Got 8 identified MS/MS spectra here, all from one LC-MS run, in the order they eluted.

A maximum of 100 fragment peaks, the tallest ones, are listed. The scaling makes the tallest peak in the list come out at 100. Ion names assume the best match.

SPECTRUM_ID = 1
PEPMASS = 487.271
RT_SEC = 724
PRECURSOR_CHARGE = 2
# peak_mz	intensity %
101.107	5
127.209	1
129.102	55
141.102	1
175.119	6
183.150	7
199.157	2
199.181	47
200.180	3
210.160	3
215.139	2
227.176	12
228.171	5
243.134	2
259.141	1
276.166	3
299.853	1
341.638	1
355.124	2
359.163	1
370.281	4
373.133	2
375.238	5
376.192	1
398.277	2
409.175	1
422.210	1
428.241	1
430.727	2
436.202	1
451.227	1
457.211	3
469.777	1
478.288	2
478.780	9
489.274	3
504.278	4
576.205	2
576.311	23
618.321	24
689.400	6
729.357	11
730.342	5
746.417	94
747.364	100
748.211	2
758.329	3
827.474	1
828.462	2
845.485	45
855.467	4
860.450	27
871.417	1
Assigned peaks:
| m/z | ion |
|---|---|
| 175.119 | y1 |
| 276.166 | y2 |
| 375.238 | y3 |
| 504.278 | y4 |
| 618.321 | y5 |
| 747.364 | y6 |
| 860.450 | y7 |
| 430.727 | y7^2+ |
| 227.176 | b2 |
| 259.141 | y2-17 |
| 729.357 | y6-18 |
| 730.342 | y6-17 |
| 422.210 | y7-17^2+ |
| 199.181 | a2 |
| 215.139 | internal IE-28 |
| 243.134 | internal IE |
| 355.124 | internal ENE-18 |
| 373.133 | internal ENE |
Peptide: IIENEVTR, 0.99
Elemental formula: C41H72N12O15 | Calculated monoisotopic mass: 972.5240 Da | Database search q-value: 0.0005 | Observed mass: 972.527 Da

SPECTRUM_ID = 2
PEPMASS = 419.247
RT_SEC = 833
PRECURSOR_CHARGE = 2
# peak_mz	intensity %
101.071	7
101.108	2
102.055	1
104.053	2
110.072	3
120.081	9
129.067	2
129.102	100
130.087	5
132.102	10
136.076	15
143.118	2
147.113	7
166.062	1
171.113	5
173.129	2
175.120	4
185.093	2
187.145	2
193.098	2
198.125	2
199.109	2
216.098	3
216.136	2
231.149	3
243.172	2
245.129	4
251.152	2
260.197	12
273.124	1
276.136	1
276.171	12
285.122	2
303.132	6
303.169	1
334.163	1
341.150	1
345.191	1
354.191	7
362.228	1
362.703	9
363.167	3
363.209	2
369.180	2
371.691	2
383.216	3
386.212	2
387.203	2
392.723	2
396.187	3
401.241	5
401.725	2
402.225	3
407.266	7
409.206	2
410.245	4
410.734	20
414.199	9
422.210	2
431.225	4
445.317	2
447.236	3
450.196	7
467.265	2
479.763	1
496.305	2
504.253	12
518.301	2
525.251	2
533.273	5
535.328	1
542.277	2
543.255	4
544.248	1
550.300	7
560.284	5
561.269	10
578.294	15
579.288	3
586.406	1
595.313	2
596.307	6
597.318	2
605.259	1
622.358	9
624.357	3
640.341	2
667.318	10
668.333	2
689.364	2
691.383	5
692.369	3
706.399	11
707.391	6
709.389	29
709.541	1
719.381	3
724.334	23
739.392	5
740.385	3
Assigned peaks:
| m/z | ion |
|---|---|
| 132.102 | y1 |
| 260.197 | y2 |
| 407.266 | y3 |
| 535.328 | y4 |
| 622.358 | y5 |
| 709.389 | y6 |
| 216.136 | b2 |
| 303.169 | b3 |
| 431.225 | b4 |
| 578.294 | b5 |
| 243.172 | y2-17 |
| 518.301 | y4-17 |
| 691.383 | y6-18 |
| 692.369 | y6-17 |
| 198.125 | b2-18 |
| 199.109 | b2-17 |
| 414.199 | b4-17 |
| 560.284 | b5-18 |
| 561.269 | b5-17 |
| 689.364 | b6-17 |
| 101.108 | a1 |
| 550.300 | a5 |
| 410.245 | p-18^2+ |
| 410.734 | p-17^2+ |
| 285.122 | internal SSQ-18 |
| 303.132 | internal SSQ |
| 363.167 | internal SQF |
| 450.196 | internal SSQF |
| 101.071 | imm. Q |
| 120.081 | imm. F |
Peptide: KSSQFKI, 0.99
Elemental formula: C38H64N10O11 | Calculated monoisotopic mass: 836.4756 Da | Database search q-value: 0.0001 | Observed mass: 836.479 Da

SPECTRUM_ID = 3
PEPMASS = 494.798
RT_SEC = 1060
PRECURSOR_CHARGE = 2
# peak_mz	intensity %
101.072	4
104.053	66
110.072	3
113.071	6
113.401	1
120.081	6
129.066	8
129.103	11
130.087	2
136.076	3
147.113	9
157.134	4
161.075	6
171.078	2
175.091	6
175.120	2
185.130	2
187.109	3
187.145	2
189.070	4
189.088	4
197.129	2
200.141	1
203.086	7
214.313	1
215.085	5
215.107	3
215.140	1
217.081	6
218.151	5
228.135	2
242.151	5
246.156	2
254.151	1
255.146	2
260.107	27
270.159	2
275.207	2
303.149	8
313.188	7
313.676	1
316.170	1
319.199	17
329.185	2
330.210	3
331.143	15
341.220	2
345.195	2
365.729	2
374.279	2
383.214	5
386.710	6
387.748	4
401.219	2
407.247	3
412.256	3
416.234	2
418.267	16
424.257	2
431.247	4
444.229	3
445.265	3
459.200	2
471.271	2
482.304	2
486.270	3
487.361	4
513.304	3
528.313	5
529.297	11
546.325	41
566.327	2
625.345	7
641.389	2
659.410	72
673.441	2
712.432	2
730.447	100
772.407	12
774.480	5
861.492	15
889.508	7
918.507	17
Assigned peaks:
| m/z | ion |
|---|---|
| 147.113 | y1 |
| 275.207 | y2 |
| 374.279 | y3 |
| 487.361 | y4 |
| 673.441 | y5 |
| 774.480 | y6 |
| 387.748 | y6^2+ |
| 889.508 | y7 |
| 445.265 | y7^2+ |
| 215.107 | b2 |
| 129.103 | y1-18 |
| 130.087 | y1-17 |
| 187.109 | a2 |
Peptide: VDTWLVKK, 0.90
Elemental formula: C47H77N11O12 | Calculated monoisotopic mass: 987.5753 Da | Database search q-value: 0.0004 | Observed mass: 987.581 Da

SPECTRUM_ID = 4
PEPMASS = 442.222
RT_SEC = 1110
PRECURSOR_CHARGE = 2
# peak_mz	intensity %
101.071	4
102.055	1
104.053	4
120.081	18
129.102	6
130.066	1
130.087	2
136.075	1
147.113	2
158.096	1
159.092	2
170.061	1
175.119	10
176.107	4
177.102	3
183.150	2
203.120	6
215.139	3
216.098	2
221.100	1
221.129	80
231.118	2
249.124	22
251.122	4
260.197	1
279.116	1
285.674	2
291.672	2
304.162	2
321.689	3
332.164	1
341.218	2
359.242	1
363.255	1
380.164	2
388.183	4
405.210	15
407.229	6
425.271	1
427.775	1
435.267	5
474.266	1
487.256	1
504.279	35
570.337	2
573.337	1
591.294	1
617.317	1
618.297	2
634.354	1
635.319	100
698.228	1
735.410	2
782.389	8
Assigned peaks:
| m/z | ion |
|---|---|
| 175.119 | y1 |
| 304.162 | y2 |
| 405.210 | y3 |
| 504.279 | y4 |
| 635.319 | y5 |
| 782.389 | y6 |
| 249.124 | b2 |
| 380.164 | b3 |
| 388.183 | y3-17 |
| 487.256 | y4-17 |
| 618.297 | y5-17 |
| 221.129 | a2 |
| 203.120 | internal MV-28 |
| 231.118 | internal MV |
| 251.122 | internal FM-28 |
| 279.116 | internal FM |
| 332.164 | internal MVT |
| 102.055 | imm. E |
| 104.053 | imm. M |
| 120.081 | imm. F |
Peptide: TFMVTER, 0.99
Elemental formula: C38H62N10O12S | Calculated monoisotopic mass: 882.4269 Da | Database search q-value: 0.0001 | Observed mass: 882.429 Da

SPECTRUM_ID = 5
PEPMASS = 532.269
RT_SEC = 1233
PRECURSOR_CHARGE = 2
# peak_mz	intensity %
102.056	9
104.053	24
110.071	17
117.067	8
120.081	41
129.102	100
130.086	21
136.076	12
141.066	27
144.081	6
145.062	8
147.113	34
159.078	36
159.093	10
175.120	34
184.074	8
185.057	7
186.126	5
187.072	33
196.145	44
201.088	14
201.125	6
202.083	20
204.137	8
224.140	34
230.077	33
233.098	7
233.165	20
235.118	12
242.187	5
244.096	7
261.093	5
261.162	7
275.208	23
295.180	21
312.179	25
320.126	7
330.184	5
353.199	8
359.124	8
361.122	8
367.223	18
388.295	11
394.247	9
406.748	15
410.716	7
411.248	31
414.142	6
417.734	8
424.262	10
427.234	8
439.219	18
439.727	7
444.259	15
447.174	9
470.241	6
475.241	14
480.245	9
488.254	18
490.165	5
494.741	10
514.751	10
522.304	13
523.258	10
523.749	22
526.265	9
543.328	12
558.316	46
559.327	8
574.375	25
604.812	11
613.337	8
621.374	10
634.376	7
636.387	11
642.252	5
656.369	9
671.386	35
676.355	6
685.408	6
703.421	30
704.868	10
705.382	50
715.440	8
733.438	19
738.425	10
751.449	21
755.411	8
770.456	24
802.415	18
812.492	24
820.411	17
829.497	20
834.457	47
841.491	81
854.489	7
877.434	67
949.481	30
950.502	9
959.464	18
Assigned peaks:
| m/z | ion |
|---|---|
| 147.113 | y1 |
| 275.208 | y2 |
| 388.295 | y3 |
| 574.375 | y4 |
| 703.421 | y5 |
| 834.457 | y6 |
| 417.734 | y6^2+ |
| 949.481 | y7 |
| 475.241 | y7^2+ |
| 230.077 | b2 |
| 361.122 | b3 |
| 490.165 | b4 |
| 129.102 | y1-18 |
| 130.086 | y1-17 |
| 685.408 | y5-18 |
| 202.083 | a2 |
| 523.258 | p-18^2+ |
| 523.749 | p-17^2+ |
| 447.174 | internal MEW |
| 102.056 | imm. E |
| 104.053 | imm. M |
| 159.093 | imm. W |
Peptide: NDMEWLKK, 0.99
Elemental formula: C47H74N12O14S | Calculated monoisotopic mass: 1062.5168 Da | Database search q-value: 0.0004 | Observed mass: 1062.523 Da
Likely interfering peptide: GEGDFFVHR, 2+, precursor 532.25. Ions: y1 175.120, b2 187.072, b3 244.096, y2 312.179, b4 359.124, y3 411.248, y4 558.316, y5 705.382, y6 820.411, y7 877.434

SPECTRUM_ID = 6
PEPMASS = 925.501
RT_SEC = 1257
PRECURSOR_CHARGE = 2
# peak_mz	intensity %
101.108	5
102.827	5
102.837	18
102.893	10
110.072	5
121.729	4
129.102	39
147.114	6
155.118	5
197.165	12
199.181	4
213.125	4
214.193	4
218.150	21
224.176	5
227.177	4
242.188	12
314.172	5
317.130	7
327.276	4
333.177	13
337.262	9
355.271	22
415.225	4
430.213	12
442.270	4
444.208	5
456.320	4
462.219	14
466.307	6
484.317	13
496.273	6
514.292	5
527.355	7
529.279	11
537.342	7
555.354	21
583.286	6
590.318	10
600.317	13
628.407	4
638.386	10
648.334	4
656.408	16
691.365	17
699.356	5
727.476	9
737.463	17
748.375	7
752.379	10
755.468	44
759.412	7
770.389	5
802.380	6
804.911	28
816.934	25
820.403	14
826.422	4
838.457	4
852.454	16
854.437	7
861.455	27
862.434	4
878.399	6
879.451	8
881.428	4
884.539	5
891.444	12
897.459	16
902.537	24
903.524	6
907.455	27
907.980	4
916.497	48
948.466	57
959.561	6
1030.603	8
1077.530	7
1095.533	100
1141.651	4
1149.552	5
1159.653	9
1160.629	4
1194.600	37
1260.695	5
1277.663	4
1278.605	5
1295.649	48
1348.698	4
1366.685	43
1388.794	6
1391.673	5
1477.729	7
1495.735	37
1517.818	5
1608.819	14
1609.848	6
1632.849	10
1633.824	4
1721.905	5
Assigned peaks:
| m/z | ion |
|---|---|
| 147.114 | y1 |
| 218.150 | y2 |
| 333.177 | y3 |
| 462.219 | y4 |
| 590.318 | y5 |
| 691.365 | y6 |
| 820.403 | y7 |
| 891.444 | y8 |
| 948.466 | y9 |
| 1095.533 | y10 |
| 1194.600 | y11 |
| 1295.649 | y12 |
| 648.334 | y12^2+ |
| 1366.685 | y13 |
| 1495.735 | y14 |
| 748.375 | y14^2+ |
| 1608.819 | y15 |
| 804.911 | y15^2+ |
| 1721.905 | y16 |
| 861.455 | y16^2+ |
| 242.188 | b2 |
| 355.271 | b3 |
| 484.317 | b4 |
| 555.354 | b5 |
| 656.408 | b6 |
| 755.468 | b7 |
| 902.537 | b8 |
| 959.561 | b9 |
| 1030.603 | b10 |
| 1159.653 | b11 |
| 1260.695 | b12 |
| 1388.794 | b13 |
| 1517.818 | b14 |
| 759.412 | b14^2+ |
| 1632.849 | b15 |
| 816.934 | b15^2+ |
| 852.454 | b16^2+ |
| 129.102 | y1-18 |
| 444.208 | y4-18 |
| 802.380 | y7-18 |
| 1077.530 | y10-18 |
| 1277.663 | y12-18 |
| 1278.605 | y12-17 |
| 1348.698 | y13-18 |
| 1477.729 | y14-18 |
| 224.176 | b2-18 |
| 337.262 | b3-18 |
| 466.307 | b4-18 |
| 537.342 | b5-18 |
| 638.386 | b6-18 |
| 737.463 | b7-18 |
| 884.539 | b8-18 |
| 101.108 | a1 |
| 214.193 | a2 |
| 327.276 | a3 |
| 456.320 | a4 |
| 527.355 | a5 |
| 628.407 | a6 |
| 727.476 | a7 |
| 916.497 | p-18^2+ |
| 199.181 | internal LI-28 |
| 227.177 | internal LI |
| 314.172 | internal IEA |
Peptide: KLIEATVFGAETKEDAK, 0.99
Elemental formula: C82H136N20O28 | Calculated monoisotopic mass: 1848.9833 Da | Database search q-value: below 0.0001 | Observed mass: 1848.987 Da

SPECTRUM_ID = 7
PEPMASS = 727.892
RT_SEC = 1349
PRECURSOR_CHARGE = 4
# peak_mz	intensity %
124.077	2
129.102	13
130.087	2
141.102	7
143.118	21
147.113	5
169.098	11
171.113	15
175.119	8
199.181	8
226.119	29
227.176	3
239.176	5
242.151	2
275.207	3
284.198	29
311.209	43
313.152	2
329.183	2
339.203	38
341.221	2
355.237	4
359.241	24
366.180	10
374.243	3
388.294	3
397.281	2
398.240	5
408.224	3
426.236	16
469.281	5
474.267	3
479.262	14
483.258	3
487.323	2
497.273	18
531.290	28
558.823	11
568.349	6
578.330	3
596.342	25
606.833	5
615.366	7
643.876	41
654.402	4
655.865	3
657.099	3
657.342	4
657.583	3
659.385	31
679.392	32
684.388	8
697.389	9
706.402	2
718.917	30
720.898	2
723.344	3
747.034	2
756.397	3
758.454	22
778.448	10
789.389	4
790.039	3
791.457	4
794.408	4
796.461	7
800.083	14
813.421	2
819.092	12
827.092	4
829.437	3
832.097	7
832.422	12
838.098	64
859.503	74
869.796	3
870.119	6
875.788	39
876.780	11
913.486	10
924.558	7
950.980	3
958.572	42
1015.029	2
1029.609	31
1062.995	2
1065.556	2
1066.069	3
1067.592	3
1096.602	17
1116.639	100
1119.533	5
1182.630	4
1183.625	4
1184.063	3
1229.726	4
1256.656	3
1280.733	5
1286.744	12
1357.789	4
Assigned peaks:
| m/z | ion |
|---|---|
| 147.113 | y1 |
| 275.207 | y2 |
| 388.294 | y3 |
| 654.402 | y5 |
| 791.457 | y6 |
| 1067.592 | y8 |
| 1182.630 | y9 |
| 655.865 | y10^2+ |
| 829.437 | y13^2+ |
| 950.980 | y15^2+ |
| 1015.029 | y16^2+ |
| 1065.556 | y17^2+ |
| 800.083 | y20^3+ |
| 819.092 | y21^3+ |
| 1256.656 | y22^2+ |
| 838.098 | y22^3+ |
| 875.788 | y23^3+ |
| 913.486 | y24^3+ |
| 171.113 | b2 |
| 284.198 | b3 |
| 397.281 | b4 |
| 129.102 | y1-18 |
| 130.087 | y1-17 |
| 143.118 | a2 |
| 329.183 | internal AEK |
| 341.221 | internal LLGG |
| 1183.625 | y9 isotope |
Peptide: GLLLGGPGNTKNEFAEKDYLHHELKK, 0.99
Elemental formula: C131H206N36O39 | Calculated monoisotopic mass: 2907.5243 Da | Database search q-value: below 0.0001 | Observed mass: 2907.539 Da

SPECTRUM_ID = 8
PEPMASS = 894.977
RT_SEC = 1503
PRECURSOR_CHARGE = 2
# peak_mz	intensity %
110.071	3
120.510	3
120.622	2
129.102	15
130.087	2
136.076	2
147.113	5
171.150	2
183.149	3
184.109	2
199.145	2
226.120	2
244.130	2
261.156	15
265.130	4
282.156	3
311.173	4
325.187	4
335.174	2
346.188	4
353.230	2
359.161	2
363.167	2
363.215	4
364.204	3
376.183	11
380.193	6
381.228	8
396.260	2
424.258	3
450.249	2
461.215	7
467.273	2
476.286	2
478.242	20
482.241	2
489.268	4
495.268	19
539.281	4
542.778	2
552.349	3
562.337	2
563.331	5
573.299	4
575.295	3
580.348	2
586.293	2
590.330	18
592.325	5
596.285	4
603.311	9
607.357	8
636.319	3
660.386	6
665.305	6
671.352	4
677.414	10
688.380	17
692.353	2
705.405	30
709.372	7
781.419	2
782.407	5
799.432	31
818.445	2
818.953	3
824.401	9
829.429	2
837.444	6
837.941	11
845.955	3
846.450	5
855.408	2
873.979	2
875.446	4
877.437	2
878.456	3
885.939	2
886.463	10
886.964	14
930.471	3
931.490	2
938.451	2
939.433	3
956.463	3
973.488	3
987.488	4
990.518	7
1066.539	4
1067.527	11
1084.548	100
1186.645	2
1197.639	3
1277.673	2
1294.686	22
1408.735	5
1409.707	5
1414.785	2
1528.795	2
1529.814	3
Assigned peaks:
| m/z | ion |
|---|---|
| 147.113 | y1 |
| 261.156 | y2 |
| 376.183 | y3 |
| 489.268 | y4 |
| 603.311 | y5 |
| 799.432 | y7 |
| 930.471 | y8 |
| 987.488 | y9 |
| 1084.548 | y10 |
| 542.778 | y10^2+ |
| 1197.639 | y11 |
| 1294.686 | y12 |
| 1408.735 | y13 |
| 818.445 | y15^2+ |
| 282.156 | b2 |
| 381.228 | b3 |
| 495.268 | b4 |
| 592.325 | b5 |
| 705.405 | b6 |
| 990.518 | b9 |
| 1186.645 | b11 |
| 1528.795 | b14 |
| 129.102 | y1-18 |
| 130.087 | y1-17 |
| 244.130 | y2-17 |
| 781.419 | y7-18 |
| 782.407 | y7-17 |
| 1066.539 | y10-18 |
| 1067.527 | y10-17 |
| 265.130 | b2-17 |
| 363.215 | b3-18 |
| 478.242 | b4-17 |
| 575.295 | b5-17 |
| 688.380 | b6-17 |
| 973.488 | b9-17 |
| 353.230 | a3 |
| 467.273 | a4 |
| 677.414 | a6 |
| 886.463 | p-17^2+ |
| 311.173 | internal VNP |
| 325.187 | internal NPI |
| 424.258 | internal VNPI |
| 482.241 | internal PGMPV |
| 539.281 | internal PVNID |
| 596.285 | internal PGMPVN |
| 110.071 | imm. H |
| 818.953 | y15^2+ isotope |
| 886.964 | p-17^2+ isotope |
Peptide: H(ox)KVNPIPGMPVNIDNK, 0.99
Elemental formula: C78H129N23O23S | Calculated monoisotopic mass: 1787.9352 Da | Observed mass: 1787.939 Da

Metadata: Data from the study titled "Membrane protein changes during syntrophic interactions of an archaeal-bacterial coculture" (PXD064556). Organisms in this study: Nitratidesulfovibrio vulgaris str. Hildenborough and Methanococcus maripaludis S2. Sample conditions: treatment: monoculture; material: whole cells; medium: CCMA medium, anaerobic, 37 °C; time: stationary phase. The digestion used trypsin. Acquisition details: instrument Orbitrap Exploris 480, fragmentation HCD.